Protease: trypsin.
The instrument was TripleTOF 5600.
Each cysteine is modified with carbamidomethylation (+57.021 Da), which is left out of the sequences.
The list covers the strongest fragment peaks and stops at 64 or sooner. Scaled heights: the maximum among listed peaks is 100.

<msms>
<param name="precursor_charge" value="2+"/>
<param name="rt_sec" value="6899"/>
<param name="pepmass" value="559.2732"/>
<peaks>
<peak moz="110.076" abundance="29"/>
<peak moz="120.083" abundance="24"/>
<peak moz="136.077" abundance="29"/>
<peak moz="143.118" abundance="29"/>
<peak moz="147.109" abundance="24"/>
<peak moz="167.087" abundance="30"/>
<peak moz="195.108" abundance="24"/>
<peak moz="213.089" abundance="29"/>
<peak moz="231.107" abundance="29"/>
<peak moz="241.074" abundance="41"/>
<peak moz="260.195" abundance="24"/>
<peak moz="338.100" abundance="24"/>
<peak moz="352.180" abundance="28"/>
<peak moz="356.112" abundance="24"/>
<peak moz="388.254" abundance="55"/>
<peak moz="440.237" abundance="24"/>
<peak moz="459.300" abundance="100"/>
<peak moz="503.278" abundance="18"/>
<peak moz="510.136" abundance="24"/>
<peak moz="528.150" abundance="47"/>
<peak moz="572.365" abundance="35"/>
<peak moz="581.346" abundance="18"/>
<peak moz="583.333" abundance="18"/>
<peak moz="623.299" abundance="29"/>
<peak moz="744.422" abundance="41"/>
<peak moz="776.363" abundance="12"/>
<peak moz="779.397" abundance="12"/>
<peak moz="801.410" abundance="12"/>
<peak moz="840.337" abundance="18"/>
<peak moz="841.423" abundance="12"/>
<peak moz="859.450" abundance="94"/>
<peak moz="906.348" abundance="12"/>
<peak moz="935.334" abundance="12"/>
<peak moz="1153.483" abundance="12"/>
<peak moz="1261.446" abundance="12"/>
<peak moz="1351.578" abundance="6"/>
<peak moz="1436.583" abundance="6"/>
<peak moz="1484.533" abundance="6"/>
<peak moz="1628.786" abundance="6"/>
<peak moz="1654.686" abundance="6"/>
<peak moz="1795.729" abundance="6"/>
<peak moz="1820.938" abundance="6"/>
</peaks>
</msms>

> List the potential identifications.
EEDGDLAGALK
Estimated probability: 0.99

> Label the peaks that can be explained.
260.195 is y2, 356.112 is b3-H2O, 388.254 is y4, 528.150 is b5-H2O, 572.365 is y6, 744.422 is y8, 840.337 is b9-H2O, 859.450 is y9